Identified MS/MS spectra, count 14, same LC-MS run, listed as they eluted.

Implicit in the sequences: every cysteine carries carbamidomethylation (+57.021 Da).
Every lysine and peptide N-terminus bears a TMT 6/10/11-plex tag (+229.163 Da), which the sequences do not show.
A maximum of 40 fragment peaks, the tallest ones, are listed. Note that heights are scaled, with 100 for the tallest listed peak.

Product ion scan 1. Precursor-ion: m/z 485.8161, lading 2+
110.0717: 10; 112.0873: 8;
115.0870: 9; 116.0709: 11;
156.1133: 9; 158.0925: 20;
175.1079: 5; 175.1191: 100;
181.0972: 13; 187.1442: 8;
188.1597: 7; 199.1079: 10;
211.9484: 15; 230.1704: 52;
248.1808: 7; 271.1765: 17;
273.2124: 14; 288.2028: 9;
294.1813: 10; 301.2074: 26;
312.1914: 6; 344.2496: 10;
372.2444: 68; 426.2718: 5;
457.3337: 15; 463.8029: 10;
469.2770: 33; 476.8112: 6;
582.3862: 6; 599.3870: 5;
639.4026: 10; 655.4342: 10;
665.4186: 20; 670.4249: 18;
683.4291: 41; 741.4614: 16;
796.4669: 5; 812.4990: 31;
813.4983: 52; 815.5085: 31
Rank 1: AALPTIR 98%
Precursor neutral mass: 969.618 Da; Order not fixed by the main ion series: L3-P4
Fragment matches:
mz,ion
112.0873,immonium R-NH3
158.0925,y1-NH3
175.1191,y1
181.0972,PT-H2O internal
199.1079,PT internal
230.1704,cleaved tag
271.1765,y2-NH3
273.2124,a1
288.2028,y2
294.1813,LPT-H2O internal
301.2074,b1
312.1914,LPT internal
344.2496,a2
372.2444,b2
457.3337,a3
469.2770,y4-NH3
476.8112,prec-H2O++
582.3862,b4
599.3870,y5
655.4342,a5
665.4186,b5-H2O
670.4249,y6
683.4291,b5

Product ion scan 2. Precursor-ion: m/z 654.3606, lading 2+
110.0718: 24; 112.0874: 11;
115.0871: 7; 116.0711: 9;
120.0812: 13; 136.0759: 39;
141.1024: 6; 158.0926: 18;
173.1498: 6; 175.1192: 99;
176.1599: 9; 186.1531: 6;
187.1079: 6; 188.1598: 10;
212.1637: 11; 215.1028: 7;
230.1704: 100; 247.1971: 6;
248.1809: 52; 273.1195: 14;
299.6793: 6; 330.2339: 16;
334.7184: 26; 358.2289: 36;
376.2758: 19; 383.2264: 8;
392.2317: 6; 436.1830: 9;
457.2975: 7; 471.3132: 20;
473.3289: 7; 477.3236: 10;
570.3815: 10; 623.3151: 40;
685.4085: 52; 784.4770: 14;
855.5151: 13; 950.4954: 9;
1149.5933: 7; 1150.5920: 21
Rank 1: QLVDVAYDR 99%
Protein match: ATP-dependent zinc metalloprotease FtsH (ftsH, Q31RJ0); Protein's organism: Synechococcus elongatus; Precursor neutral mass: 1306.707 Da; Order not fixed by the main ion series: Y7-D8
Fragment matches:
mz,ion
112.0874,immonium R-NH3
136.0759,immonium Y
158.0926,y1-NH3
175.1192,y1
187.1079,VD-CO internal
215.1028,VD internal
230.1704,cleaved tag
273.1195,y2-NH3
330.2339,a1
358.2289,b1
436.1830,y3-NH3
471.3132,b2
570.3815,b3
623.3151,y5
685.4085,b4
784.4770,b5
855.5151,b6
950.4954,y8

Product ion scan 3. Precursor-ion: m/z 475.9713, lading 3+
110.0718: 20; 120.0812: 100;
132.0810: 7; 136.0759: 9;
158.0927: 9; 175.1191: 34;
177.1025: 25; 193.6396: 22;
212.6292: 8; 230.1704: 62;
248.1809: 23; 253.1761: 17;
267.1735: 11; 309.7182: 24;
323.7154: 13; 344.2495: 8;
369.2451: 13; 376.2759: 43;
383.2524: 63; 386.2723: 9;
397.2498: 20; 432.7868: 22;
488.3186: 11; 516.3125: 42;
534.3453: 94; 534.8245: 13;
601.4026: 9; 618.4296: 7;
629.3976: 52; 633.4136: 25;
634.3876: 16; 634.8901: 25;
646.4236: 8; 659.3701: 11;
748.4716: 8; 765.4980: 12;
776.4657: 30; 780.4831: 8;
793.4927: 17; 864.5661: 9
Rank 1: RFLFVGTK 99%
Precursor neutral mass: 1424.892 Da; Order not fixed by the main ion series: G6-T7
Fragment matches:
mz,ion
120.0812,immonium F
193.6396,b1++
230.1704,cleaved tag
267.1735,b2++
323.7154,b3++
376.2759,y1
386.2723,b1
397.2498,b4++
516.3125,b2-NH3
534.3453,y3
618.4296,a3
629.3976,b3-NH3
633.4136,y4
646.4236,b3
765.4980,a4
776.4657,b4-NH3
780.4831,y5
793.4927,b4

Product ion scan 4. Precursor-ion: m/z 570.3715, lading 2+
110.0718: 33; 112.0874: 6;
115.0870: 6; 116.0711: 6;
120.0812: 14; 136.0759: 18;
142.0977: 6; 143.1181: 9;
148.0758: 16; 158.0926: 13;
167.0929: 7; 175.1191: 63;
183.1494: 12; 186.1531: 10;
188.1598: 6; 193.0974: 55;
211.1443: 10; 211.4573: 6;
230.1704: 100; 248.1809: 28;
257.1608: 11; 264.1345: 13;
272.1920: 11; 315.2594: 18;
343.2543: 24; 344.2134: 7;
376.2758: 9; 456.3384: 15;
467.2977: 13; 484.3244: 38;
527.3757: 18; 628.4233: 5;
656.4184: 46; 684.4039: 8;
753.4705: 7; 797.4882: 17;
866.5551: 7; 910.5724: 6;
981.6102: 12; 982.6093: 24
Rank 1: IIAEPIVR 99%
Protein match: Phosphoribosylformylglycinamidine synthase subunit PurL (purL, Q55041); Protein's organism: Synechococcus elongatus; Precursor neutral mass: 1138.728 Da; Order not fixed by the main ion series: none
Fragment matches:
mz,ion
112.0874,immonium R-NH3
158.0926,y1-NH3
175.1191,y1
183.1494,PI-CO internal
211.1443,PI internal
230.1704,cleaved tag
257.1608,y2-NH3
315.2594,a1
343.2543,b1
456.3384,b2
467.2977,y4-NH3
484.3244,y4
527.3757,b3
628.4233,a4
656.4184,b4
684.4039,y6
753.4705,b5
797.4882,y7
866.5551,b6

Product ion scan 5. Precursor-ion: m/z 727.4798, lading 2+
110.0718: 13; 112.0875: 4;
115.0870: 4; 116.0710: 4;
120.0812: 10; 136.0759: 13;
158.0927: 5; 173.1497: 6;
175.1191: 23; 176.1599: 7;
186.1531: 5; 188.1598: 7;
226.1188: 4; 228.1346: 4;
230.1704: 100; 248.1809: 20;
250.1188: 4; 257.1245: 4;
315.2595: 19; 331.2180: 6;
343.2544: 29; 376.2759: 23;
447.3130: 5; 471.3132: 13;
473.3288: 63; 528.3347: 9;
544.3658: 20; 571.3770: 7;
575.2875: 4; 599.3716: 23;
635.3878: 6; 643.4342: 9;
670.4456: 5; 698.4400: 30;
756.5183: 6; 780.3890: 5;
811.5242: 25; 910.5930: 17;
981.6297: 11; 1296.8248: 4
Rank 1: IQGAVIVAPK 99%
Precursor neutral mass: 1452.945 Da; Order not fixed by the main ion series: none
Fragment matches:
mz,ion
228.1346,GAV internal
230.1704,cleaved tag
257.1245,QGA internal
315.2595,a1
343.2544,b1
376.2759,y1
471.3132,b2
473.3288,y2
528.3347,b3
544.3658,y3
571.3770,a4
599.3716,b4
643.4342,y4
670.4456,a5
698.4400,b5
756.5183,y5
811.5242,b6
910.5930,b7
981.6297,b8

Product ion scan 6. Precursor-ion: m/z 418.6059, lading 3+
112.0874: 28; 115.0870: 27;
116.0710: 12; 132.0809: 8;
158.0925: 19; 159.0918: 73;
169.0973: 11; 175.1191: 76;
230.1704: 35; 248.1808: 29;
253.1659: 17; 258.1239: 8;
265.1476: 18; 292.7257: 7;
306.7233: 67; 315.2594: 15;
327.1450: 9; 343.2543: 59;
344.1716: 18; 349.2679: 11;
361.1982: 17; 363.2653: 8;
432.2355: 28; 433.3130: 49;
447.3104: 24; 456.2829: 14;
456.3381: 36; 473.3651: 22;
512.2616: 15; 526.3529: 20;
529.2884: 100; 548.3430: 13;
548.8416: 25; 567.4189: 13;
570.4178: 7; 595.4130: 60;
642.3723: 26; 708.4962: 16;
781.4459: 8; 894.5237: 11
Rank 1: LLRLPAWR 99%
Precursor neutral mass: 1252.796 Da; Order not fixed by the main ion series: none
Fragment matches:
mz,ion
112.0874,immonium R-NH3
158.0925,y1-NH3
159.0918,immonium W
169.0973,PA internal
175.1191,y1
230.1704,cleaved tag
258.1239,AW internal
265.1476,y4++
306.7233,b3++
315.2594,a1
343.2543,b1
344.1716,y2-NH3
361.1982,y2
363.2653,b4++
432.2355,y3
447.3104,b6++
456.2829,y7++
456.3381,b2
512.2616,y4-NH3
529.2884,y4
595.4130,b3-NH3
642.3723,y5
708.4962,b4-NH3
781.4459,y6-NH3
894.5237,y7-NH3

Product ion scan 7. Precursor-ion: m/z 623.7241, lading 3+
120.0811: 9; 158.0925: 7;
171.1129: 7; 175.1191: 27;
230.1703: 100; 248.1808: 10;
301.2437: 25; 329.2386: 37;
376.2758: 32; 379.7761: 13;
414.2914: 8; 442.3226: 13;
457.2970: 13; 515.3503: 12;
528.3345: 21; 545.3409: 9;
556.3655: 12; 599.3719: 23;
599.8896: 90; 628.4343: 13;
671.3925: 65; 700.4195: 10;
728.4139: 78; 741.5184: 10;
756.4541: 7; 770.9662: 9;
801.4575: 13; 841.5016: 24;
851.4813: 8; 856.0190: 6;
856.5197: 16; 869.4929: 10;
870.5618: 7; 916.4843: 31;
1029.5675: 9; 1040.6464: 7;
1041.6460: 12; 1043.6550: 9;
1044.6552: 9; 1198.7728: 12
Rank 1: VLNDPTLELLRK 99%
Protein match: Delta-aminolevulinic acid dehydratase (hemB, P43087); Protein's organism: Synechococcus elongatus; Precursor neutral mass: 1868.150 Da; Order not fixed by the main ion series: P5-T6, L7-E8, L9-R11
Fragment matches:
mz,ion
230.1703,cleaved tag
301.2437,a1
329.2386,b1
376.2758,y1
379.7761,y4++
442.3226,b2
515.3503,y2-NH3
556.3655,b3
599.8896,y8++
628.4343,y3-NH3
671.3925,b4
741.5184,y4-NH3
770.9662,y11++
841.5016,a6
851.4813,b6-H2O
869.4929,b6
870.5618,y5-NH3
1198.7728,y8

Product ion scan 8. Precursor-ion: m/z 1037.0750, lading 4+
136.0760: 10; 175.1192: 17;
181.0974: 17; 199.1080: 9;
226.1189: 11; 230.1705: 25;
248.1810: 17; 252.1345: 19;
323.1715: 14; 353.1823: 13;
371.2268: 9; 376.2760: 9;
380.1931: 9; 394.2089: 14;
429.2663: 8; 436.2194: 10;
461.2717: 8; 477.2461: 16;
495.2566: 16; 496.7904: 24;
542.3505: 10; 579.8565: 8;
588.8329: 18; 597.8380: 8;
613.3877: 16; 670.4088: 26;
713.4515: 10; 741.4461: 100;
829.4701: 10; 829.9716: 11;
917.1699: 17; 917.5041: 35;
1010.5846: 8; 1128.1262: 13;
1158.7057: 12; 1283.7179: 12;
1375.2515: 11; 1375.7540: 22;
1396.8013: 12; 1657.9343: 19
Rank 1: AQLAGAPTATTALPPGAATPVSVSQPSTVDAELEALKR 90%
Protein match: Membrane-associated 30 kD protein-like (Synpcc7942_0794, Q31Q43); Protein's organism: Synechococcus elongatus; Precursor neutral mass: 4144.271 Da; Order not fixed by the main ion series: A1-Q2, P7-A9, T10-A12, P14-T19, P20-Q25, P26-D30, A31-K37
Fragment matches:
mz,ion
175.1192,y1
181.0974,PT-H2O internal
199.1080,PT internal
226.1189,QP internal
230.1705,cleaved tag
252.1345,PPG internal
323.1715,PPGA internal
394.2089,PPGAA internal
429.2663,b2
495.2566,PPGAAT internal
542.3505,b3
579.8565,y8++
613.3877,b4
670.4088,b5
713.4515,a6
741.4461,b6
829.4701,y13++
829.9716,y13++ 13C
917.1699,y25+++
917.5041,y25+++ 13C
1010.5846,b9
1128.1262,y19++
1158.7057,y8
1283.7179,b12
1375.2515,y25++
1375.7540,y25++ 13C
1396.8013,b13
1657.9343,y13

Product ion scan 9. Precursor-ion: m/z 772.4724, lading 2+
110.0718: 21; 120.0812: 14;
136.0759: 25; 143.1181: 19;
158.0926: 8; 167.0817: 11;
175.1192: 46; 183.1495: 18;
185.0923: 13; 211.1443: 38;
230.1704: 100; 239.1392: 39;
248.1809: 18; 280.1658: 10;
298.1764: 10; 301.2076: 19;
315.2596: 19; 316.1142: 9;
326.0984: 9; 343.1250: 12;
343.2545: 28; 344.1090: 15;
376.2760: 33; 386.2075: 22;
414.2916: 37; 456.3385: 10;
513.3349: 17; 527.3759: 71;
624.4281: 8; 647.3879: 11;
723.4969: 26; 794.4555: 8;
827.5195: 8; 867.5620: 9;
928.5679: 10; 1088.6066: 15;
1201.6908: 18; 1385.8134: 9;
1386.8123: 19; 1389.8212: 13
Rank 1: LLGSLNTLLSQR 90%
Protein match: Glutathione S-transferase (Synpcc7942_1256, Q31NT3); Protein's organism: Synechococcus elongatus; Precursor neutral mass: 1542.930 Da; Order not fixed by the main ion series: G3-N6, L8-Q11
Fragment matches:
mz,ion
158.0926,y1-NH3
175.1192,y1
230.1704,cleaved tag
315.2596,a1
343.2545,b1
456.3385,b2
827.5195,b6
928.5679,b7
1088.6066,y10
1201.6908,y11

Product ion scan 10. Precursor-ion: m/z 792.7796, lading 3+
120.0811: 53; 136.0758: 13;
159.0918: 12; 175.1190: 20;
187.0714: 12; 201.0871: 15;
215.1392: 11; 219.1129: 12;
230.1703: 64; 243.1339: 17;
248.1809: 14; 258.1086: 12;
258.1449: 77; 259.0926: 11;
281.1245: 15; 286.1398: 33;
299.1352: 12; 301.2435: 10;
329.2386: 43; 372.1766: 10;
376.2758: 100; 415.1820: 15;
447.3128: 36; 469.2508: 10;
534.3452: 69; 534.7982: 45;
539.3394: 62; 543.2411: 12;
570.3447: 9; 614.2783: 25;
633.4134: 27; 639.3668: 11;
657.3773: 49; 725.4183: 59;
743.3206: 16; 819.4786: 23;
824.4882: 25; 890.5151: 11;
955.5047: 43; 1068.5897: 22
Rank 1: VPGSSPSNILEEIVWYK 99%
Protein match: Indole-3-glycerol phosphate synthase (trpC, Q8KPR4); Protein's organism: Synechococcus elongatus; Precursor neutral mass: 2375.317 Da; Order not fixed by the main ion series: P2-S4, P6-N8, L10-I13
Fragment matches:
mz,ion
136.0758,immonium Y
159.0918,immonium W
215.1392,LE-CO internal
230.1703,cleaved tag
243.1339,LE internal
259.0926,EE internal
281.1245,PSN-H2O internal
299.1352,PSN internal
301.2435,a1
329.2386,b1
372.1766,LEE internal
376.2758,y1
539.3394,y2
570.3447,b4
639.3668,b5-H2O
657.3773,b5
725.4183,y3
824.4882,y4
955.5047,b8
1068.5897,b9

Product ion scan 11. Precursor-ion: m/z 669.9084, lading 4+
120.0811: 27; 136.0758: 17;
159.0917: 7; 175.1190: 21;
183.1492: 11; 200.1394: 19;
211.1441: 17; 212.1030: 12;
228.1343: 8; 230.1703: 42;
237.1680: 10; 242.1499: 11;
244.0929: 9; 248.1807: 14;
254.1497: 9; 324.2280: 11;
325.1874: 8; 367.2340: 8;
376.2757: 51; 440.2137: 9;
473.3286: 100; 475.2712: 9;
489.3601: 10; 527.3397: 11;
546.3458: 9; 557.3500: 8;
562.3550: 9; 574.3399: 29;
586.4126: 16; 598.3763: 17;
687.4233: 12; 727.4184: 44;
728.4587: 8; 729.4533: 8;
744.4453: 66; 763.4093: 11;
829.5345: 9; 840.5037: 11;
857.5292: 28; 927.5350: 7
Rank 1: TSGVLGLPNLDQQALIQILPK 90%
Protein match: Response regulator receiver domain protein (CheY-like) (Synpcc7942_0365, Q31RC2); Protein's organism: Synechococcus elongatus; Precursor neutral mass: 2675.604 Da; Order not fixed by the main ion series: T1-G3, P8-I18
Fragment matches:
mz,ion
183.1492,LP-CO internal
200.1394,NL-CO internal
211.1441,LP internal
212.1030,PN internal
228.1343,NL internal
230.1703,cleaved tag
237.1680,y2++
242.1499,IQ internal
244.0929,DQ internal
324.2280,ILP internal
325.1874,LPN internal
376.2757,y1
440.2137,PNLD internal
473.3286,y2
475.2712,b3
546.3458,a4
574.3399,b4
586.4126,y3
687.4233,b5
744.4453,b6
829.5345,a7
857.5292,b7

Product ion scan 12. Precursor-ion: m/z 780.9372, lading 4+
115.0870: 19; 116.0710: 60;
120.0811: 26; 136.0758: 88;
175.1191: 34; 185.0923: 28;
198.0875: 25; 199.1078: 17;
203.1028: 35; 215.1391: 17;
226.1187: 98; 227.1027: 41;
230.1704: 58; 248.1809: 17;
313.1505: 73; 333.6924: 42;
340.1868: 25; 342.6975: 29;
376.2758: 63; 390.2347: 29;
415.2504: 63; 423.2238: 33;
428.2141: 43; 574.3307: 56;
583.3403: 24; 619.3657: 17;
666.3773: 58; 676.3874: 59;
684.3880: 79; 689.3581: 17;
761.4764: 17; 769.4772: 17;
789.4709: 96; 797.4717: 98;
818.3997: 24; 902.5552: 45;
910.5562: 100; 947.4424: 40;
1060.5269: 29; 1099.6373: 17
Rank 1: GQPATLLPSTGTTTIATPELTVLVTPQSP 90%
Protein match: DUF1400 domain-containing protein (Synpcc7942_0391, Q31R96); Protein's organism: Synechococcus elongatus; Precursor neutral mass: 3119.720 Da; Order not fixed by the main ion series: G1-Q2, P3-A4, P8-T25, P26-Q27
Fragment matches:
mz,ion
116.0710,y1
185.0923,y2-H2O
203.1028,y2
230.1704,cleaved tag
313.1505,y3-H2O
340.1868,PEL internal
415.2504,b2
428.2141,y4
583.3403,b4
666.3773,b5-H2O
684.3880,b5
769.4772,a6
797.4717,b6
910.5562,b7
Another precursor seems to contribute: FIEGLLQSYLEEDGQTIR (3+), giving y1 175.1191, y5 574.3307, b3 619.3657, b4 676.3874, y6 689.3581, b5 789.4709, y7 818.3997, b6 902.5552, y8 947.4424, y9 1060.5269

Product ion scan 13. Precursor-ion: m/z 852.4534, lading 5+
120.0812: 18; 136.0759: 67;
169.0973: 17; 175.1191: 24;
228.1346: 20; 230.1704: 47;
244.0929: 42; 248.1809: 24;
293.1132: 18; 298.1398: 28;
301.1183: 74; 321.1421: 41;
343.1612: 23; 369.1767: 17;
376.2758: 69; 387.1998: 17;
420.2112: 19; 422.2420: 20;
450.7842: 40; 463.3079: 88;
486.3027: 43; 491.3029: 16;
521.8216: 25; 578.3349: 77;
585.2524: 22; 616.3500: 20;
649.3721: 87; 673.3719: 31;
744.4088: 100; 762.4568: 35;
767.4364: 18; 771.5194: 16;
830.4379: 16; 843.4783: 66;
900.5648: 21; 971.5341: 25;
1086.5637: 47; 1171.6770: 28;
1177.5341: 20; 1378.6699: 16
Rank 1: VDATGAVQDYELQPSLVQLDQVLSPAEATDLLADSK 90%
Precursor neutral mass: 4257.231 Da; Order not fixed by the main ion series: V1-T4, Y10-E11, L12-L31
Fragment matches:
mz,ion
136.0759,immonium Y
169.0973,PA internal
228.1346,VQ internal
230.1704,cleaved tag
244.0929,QD internal
293.1132,YE internal
298.1398,PAE internal
343.1612,VQD internal
369.1767,PAEA internal
376.2758,y1
463.3079,y2
578.3349,y3
585.2524,PAEATD internal
616.3500,b4
649.3721,y4
673.3719,b5
744.4088,b6
762.4568,y5
843.4783,b7
971.5341,b8
1086.5637,b9
1378.6699,b11

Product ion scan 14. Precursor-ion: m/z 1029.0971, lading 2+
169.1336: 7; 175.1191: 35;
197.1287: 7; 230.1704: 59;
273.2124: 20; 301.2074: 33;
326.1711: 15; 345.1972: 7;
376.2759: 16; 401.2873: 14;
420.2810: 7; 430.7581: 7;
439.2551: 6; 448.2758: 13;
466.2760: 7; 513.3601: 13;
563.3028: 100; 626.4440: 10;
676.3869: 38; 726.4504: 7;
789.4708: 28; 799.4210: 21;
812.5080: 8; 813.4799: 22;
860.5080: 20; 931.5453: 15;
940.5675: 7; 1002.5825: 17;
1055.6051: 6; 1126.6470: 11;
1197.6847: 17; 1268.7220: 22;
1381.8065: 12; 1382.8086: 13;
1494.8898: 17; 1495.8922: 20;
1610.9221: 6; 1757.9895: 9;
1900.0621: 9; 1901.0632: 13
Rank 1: AFDLLAAAIESPVELIR 99%
Precursor neutral mass: 2056.180 Da; Order not fixed by the main ion series: I9-E10, P12-E14
Fragment matches:
mz,ion
169.1336,PV-CO internal
175.1191,y1
197.1287,PV internal
230.1704,cleaved tag
273.2124,a1
301.2074,b1
326.1711,PVE internal
401.2873,y3
420.2810,a2
439.2551,PVEL internal
448.2758,b2
563.3028,b3
676.3869,b4
726.4504,y6
789.4708,b5
813.4799,y7
860.5080,b6
931.5453,b7
1002.5825,b8
1055.6051,y9
1126.6470,y10
1197.6847,y11
1268.7220,y12
1381.8065,y13
1382.8086,y13 13C
1494.8898,y14
1495.8922,y14 13C

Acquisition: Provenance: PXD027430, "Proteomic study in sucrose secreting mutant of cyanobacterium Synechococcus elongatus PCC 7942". Sample organism: Synechococcus elongatus PCC 7942 = FACHB-805. The peptides result from digestion with trypsin. The mass spectrometer used for acquisition was Q Exactive HF.